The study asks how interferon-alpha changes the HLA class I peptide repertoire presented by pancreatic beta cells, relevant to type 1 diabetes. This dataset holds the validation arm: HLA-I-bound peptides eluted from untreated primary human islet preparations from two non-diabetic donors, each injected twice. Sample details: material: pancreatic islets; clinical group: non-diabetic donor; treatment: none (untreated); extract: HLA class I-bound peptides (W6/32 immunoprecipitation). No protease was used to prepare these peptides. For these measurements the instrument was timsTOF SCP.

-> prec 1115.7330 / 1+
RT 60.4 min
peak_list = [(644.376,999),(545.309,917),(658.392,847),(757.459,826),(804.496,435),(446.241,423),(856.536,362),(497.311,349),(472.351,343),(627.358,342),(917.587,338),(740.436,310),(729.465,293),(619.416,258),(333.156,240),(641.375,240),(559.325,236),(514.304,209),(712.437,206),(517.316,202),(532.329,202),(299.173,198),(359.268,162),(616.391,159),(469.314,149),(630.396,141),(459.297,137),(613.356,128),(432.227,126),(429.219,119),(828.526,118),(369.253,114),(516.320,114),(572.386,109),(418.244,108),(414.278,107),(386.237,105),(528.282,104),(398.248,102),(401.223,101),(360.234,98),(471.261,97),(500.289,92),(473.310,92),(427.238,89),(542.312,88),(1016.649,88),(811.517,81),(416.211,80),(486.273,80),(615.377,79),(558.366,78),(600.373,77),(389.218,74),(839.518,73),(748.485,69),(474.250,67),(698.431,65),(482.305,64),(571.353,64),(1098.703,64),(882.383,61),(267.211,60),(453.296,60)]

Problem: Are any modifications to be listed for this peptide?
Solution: No modifications to list.

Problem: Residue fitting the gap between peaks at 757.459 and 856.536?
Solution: The residue matching the gap of 99.077 is valine (V), residue mass 99.068.

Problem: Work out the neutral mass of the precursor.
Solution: From (m/z − 1.00728) × 1 we get 1114.726 Da.

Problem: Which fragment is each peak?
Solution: y3 +VLK (359.268), y4 +L (472.351), y5 +F (619.416), y7 +GQ (804.496), y8 +L (917.587), y9 +V (1016.649), b4 (369.253), b5 +Q (497.311), b6 +F (644.376), b7 +L (757.459), b8 +V (856.536), b6-NH3 (627.358), b7-NH3 (740.436), b8-NH3 (839.518), a5 (469.314), a6 (616.391), a7 (729.465), a8 (828.526), precursor-NH3 (1098.703), LGQ internal (299.173), GQF internal (333.156), FLV internal (360.234), QFL internal (389.218), LGQF internal (446.241), FLVL internal (473.310)

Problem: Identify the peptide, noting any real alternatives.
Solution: VVLGQFLVLK, probability 99%

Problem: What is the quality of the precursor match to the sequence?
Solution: The calculated m/z is 1115.7187, so the error is +12.8 ppm.